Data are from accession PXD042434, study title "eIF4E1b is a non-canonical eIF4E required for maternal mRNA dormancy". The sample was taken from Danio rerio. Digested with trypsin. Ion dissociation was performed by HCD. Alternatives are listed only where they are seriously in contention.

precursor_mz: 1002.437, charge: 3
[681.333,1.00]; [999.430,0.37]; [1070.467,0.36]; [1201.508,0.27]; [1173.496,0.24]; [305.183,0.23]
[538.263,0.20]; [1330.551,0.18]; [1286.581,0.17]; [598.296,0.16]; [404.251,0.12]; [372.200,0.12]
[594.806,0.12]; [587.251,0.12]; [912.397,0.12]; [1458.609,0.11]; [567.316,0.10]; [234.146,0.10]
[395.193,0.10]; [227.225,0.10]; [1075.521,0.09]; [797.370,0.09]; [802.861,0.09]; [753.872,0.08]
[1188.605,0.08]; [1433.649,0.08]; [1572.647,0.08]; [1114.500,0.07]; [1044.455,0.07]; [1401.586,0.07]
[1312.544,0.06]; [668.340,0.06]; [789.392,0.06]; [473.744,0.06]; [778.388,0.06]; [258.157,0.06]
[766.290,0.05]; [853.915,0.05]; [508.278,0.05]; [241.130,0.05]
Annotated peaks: 234.146 -> y2 | 305.183 -> y3 | 404.251 -> y4 | 567.316 -> y5 | 797.370 -> y7 | 912.397 -> y8 | 999.430 -> y9 | 1070.467 -> y10 | 1201.508 -> y11 | 1330.551 -> y12 | 1401.586 -> y13 | 1458.609 -> y14 | 1572.647 -> y15 | 258.157 -> b2 | 372.200 -> b3 | 598.296 -> b5 | 1044.455 -> b9 | 1173.496 -> b10 | 587.251 -> b10 2+ | 1286.581 -> b11 | 1433.649 -> b12 | 802.861 -> b14 2+ | 1312.544 -> y12-H2O | 241.130 -> b2-NH3 | 681.333 -> b6-H3PO4 | 778.388 -> b7-H3PO4 | 473.744 -> b9-H3PO4 2+ | 1075.521 -> b10-H3PO4 | 538.263 -> b10-H3PO4 2+ | 1188.605 -> b11-H3PO4 | 594.806 -> b11-H3PO4 2+ | 668.340 -> b12-H3PO4 2+ | 753.872 -> b14-H3PO4 2+ | 789.392 -> b15-H3PO4 2+ | 853.915 -> b16-H3PO4 2+ | 395.193 -> internal PPAE | 508.278 -> internal PPAEL
Rank 1: TRNPET[Phospho]PPAELFNGAEMASDDDYVASK 99%
Calculated mass: 3004.2798 Da
Share of listed intensity explained: 96%
Bonds covered: 19 of 26
Protein match: Tudor domain-containing 6 (tdrd6, F1R237)